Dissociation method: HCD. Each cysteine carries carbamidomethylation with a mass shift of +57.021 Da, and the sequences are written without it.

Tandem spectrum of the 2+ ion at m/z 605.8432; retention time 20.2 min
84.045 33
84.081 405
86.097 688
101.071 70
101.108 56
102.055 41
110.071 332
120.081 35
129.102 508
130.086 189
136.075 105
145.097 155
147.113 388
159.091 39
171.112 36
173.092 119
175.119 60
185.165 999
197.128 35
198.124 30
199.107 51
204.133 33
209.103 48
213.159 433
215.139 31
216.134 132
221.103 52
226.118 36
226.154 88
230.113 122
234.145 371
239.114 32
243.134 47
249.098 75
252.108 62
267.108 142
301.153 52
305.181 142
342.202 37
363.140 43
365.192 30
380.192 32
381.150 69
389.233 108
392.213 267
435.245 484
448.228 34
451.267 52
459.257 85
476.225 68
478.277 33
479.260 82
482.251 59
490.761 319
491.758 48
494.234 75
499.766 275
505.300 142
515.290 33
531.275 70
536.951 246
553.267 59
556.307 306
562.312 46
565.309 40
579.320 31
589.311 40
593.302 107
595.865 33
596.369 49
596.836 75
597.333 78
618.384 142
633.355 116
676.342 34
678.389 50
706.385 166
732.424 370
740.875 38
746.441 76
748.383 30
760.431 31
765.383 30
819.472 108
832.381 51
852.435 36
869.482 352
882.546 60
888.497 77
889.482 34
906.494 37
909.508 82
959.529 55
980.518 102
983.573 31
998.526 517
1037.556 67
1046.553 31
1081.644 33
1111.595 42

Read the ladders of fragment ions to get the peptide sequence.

With a charge of 2+, the precursor at m/z 605.8432 amounts to 1209.672 Da as a neutral molecule.

The y ladder begins at 19.018 (water plus a proton) and is read from the C-terminus:
y1 147.113: +128.095 = K
y2 234.145: +87.032 = S
y3 305.181: +71.036 = A
y4 392.213: +87.032 = S
y5 505.300: +113.087 = L/I
y6 618.384: +113.084 = L/I
y7 732.424: +114.040 = N
y8 869.482: +137.058 = H
y9 998.526: +129.044 = E
Step from the last y ion to MH+: 212.15 = perhaps L/I + V (order unknown)

From a start of one proton (1.007), the b ions read from the N-terminal end:
b2 213.159: +212.152 = perhaps L/I + V (order unknown)
b3 342.202: +129.043 = E
b4 479.260: +137.058 = H
b5 593.302: +114.042 = N
b6 706.385: +113.083 = L/I
b7 819.472: +113.087 = L/I

From these steps alone: [gap 212.152]EHNLLSASK. Each L may be isoleucine.

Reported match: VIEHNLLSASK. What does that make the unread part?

VI weighs 212.152, for the gap of 212.152.
The whole peptide comes to 1209.672 Da, against 1209.672 measured.

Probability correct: 0.99
Identified fragments: {"Imm-E-H2O": 84.045, "Imm-K-NH3": 84.081, "Imm-L/I": 86.097, "Imm-K": 101.108, "Imm-E": 102.055, "Imm-H": 110.071, "y_1-H2O+": 129.102, "y_1-NH3+": 130.086, "y_1+": 147.113, "a_2+": 185.165, "b_2+": 213.159, "internal IE-CO": 215.139, "y_2-H2O+": 216.134, "y_2+": 234.145, "internal EH-CO": 239.114, "internal IE": 243.134, "internal EH-H2O": 249.098, "internal HN": 252.108, "internal EH": 267.108, "y_3+": 305.181, "b_3+": 342.202, "internal EHN-H2O": 363.140, "internal HNL": 365.192, "internal IEH": 380.192, "internal EHN": 381.150, "y_4+": 392.213, "y_8++": 435.245, "a_4+": 451.267, "internal HNLL": 478.277, "b_4+": 479.260, "y_9-H2O++": 490.761, "internal IEHN": 494.234, "y_9++": 499.766, "y_5+": 505.300, "y_10++": 556.307, "a_5+": 565.309, "b_5+": 593.302, "p-H2O++": 596.836, "p-NH3++": 597.333, "y_6+": 618.384, "a_6+": 678.389, "b_6+": 706.385, "y_7+": 732.424, "b_7+": 819.472, "y_8+": 869.482, "b_8-H2O+": 888.497, "b_8-NH3+": 889.482, "b_9-H2O+": 959.529, "y_9-H2O+": 980.518, "y_9+": 998.526, "b_10-H2O+": 1046.553}